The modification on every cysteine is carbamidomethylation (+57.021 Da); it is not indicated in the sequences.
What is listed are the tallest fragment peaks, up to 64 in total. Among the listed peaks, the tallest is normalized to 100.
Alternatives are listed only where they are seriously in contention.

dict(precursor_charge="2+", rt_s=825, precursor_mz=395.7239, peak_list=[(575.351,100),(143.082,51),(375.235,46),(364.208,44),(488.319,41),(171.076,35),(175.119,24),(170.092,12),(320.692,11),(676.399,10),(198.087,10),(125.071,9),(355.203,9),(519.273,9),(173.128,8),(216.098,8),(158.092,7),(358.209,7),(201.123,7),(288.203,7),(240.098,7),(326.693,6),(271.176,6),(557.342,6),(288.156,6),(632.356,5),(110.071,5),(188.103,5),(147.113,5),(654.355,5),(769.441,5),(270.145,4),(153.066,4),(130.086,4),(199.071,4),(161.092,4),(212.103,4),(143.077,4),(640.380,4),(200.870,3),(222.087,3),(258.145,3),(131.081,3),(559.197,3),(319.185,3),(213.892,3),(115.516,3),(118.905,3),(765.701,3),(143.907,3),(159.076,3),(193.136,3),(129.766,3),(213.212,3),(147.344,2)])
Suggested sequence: NTVTSLR 98%
Mods: none | Monoisotopic mass: 789.4345 Da | Share of listed intensity explained: 45% | Cleavages seen: 5 of 6 | Neutral mass: 789.433 Da | Order not fixed by the main ion series: V3-T4
Ion assignments:
y1-NH3+: 158.092
internal TV-CO: 173.128
y1+: 175.119
a2+: 188.103
b2-H2O+: 198.087
b2-NH3+: 199.071
internal TV: 201.123
b2+: 216.098
internal VTS-H2O: 270.145
y2-NH3+: 271.176
internal VTS: 288.156
y2+: 288.203
y3-NH3+: 358.209
y3+: 375.235
y5-H2O+: 557.342
y5+: 575.351
y6+: 676.399

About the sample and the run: Digested with trypsin. Instrument used: Q Exactive.